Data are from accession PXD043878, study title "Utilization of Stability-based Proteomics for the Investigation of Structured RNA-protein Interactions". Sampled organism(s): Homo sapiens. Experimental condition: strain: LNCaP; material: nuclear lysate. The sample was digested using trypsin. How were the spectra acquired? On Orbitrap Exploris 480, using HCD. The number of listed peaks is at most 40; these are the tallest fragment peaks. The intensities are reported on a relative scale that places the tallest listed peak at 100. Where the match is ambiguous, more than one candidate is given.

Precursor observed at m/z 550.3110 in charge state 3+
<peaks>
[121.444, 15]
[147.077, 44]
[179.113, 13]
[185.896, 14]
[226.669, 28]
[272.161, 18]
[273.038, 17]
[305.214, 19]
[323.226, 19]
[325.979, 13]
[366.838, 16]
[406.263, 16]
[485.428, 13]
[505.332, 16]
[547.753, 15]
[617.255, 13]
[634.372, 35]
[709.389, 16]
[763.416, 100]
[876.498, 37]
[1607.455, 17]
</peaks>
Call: [+304.2071]-TVEELLETGLIQ - 99%
Modified residues: a TMTpro tag on the N-terminus | Formula: C67[13C]7H126N14[15N]2O25 | Calculated monoisotopic mass: 1647.9256 Da | Intensity explained: 58% | Cleavages seen: 6 of 11 | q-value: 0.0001 | Protein: Kinectin (KTN1, Q86UP2) | Location: 746-757 | Organism: Homo sapiens | Neutral mass: 1647.911 Da | Termini: one end was not made by the enzyme
Ions assigned:
y1: 147.077
int TGL: 272.161
intact tag: 305.214
b1: 406.263
b2: 505.332
b3: 634.372
b4: 763.416
b5: 876.498